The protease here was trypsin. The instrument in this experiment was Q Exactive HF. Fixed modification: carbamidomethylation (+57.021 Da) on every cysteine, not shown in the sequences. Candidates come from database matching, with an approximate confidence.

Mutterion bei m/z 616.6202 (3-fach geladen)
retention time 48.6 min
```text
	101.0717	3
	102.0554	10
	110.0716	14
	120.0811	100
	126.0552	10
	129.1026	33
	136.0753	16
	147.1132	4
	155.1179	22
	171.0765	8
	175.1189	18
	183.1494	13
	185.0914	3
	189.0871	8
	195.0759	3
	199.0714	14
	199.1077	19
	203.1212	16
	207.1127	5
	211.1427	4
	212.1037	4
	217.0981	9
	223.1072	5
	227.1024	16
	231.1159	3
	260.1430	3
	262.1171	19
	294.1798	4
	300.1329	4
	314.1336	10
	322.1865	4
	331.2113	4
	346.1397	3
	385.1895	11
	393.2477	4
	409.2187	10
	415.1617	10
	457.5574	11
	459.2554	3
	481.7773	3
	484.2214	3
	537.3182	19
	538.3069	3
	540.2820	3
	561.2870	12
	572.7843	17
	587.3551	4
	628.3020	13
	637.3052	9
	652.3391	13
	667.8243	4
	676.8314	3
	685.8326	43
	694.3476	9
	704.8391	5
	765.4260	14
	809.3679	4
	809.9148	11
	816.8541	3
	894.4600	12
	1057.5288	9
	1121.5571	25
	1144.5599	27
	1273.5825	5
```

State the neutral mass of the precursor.
1846.839 Da, the result of (m/z minus 1.00728) times 3.

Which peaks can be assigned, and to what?
| m/z | ion |
|---|---|
| 102.0554 | a1 |
| 120.0811 | F immonium |
| 136.0753 | Y immonium |
| 175.1189 | y1 |
| 189.0871 | a2 |
| 199.0714 | b2-H2O |
| 199.1077 | int PE-CO |
| 212.1037 | int NP |
| 227.1024 | int PE |
| 262.1171 | int FN |
| 314.1336 | int PES |
| 322.1865 | y2 |
| 346.1397 | b3-H2O |
| 409.2187 | y3 |
| 537.3182 | y4 |
| 572.7843 | y9(2+) |
| 628.3020 | y10-H2O(2+) |
| 637.3052 | y10(2+) |
| 652.3391 | y5 |
| 676.8314 | y11-H2O(2+) |
| 685.8326 | y11(2+) |
| 765.4260 | y6 |
| 894.4600 | y7 |
| 1057.5288 | y8 |
| 1144.5599 | y9 |

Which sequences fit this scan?
ESFNPESYELDKSFR
Chance of being right: 99%

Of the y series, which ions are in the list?
y1, y2, y3, y4, y5, y6, y7, y8, y9, y10 and y11.

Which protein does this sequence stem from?
Selenide, water dikinase 1 (SEPHS1, P49903), residues 5 to 19.

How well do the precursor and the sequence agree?
By calculation the m/z is 616.6197, which means an error of +0.8 ppm.